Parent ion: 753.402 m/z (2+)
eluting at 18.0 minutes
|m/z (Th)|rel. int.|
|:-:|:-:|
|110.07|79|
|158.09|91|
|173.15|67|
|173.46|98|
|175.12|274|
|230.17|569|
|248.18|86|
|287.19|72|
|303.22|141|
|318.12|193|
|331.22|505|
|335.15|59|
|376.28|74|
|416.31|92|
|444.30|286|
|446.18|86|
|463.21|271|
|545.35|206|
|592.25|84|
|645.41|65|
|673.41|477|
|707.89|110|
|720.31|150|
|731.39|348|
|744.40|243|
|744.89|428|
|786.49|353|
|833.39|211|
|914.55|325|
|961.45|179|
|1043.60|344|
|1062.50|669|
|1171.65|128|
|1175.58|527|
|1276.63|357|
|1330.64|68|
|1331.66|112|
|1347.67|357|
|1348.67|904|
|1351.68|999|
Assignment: [TMT6plex]-TITQLQEQC[Carbamidomethyl]R [99%]
PTMs: a TMT 6/10/11-plex tag on the N-terminus and carbamidomethylation on C9
Share of listed intensity explained: 65%
Bond coverage: 9 of 9
Protein match: Coiled-coil domain-containing protein 183 (CCDC183, Q5T5S1)
Position in protein: 18-27
Species: Homo sapiens
Neutral mass: 1504.789 Da
Annotation: 158.09 (y1-17), 175.12 (y1), 230.17 (intact tag), 303.22 (a1), 318.12 (y2-17), 331.22 (b1), 335.15 (y2), 416.31 (a2), 444.30 (b2), 446.18 (y3-17), 463.21 (y3), 545.35 (b3), 592.25 (y4), 645.41 (a4), 673.41 (b4), 720.31 (y5), 744.40 (p-18^2), 744.89 (p-17^2), 786.49 (b5), 833.39 (y6), 914.55 (b6), 961.45 (y7), 1043.60 (b7), 1062.50 (y8), 1171.65 (b8), 1175.58 (y9)

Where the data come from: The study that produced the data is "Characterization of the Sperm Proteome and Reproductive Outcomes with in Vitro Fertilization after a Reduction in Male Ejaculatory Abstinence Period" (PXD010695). The sample originates from Homo sapiens. The sample: material: sperm from semen; clinical group: normal. The enzyme used for digestion was trypsin. The measurements used Orbitrap Fusion as the mass spectrometer and HCD for fragmentation.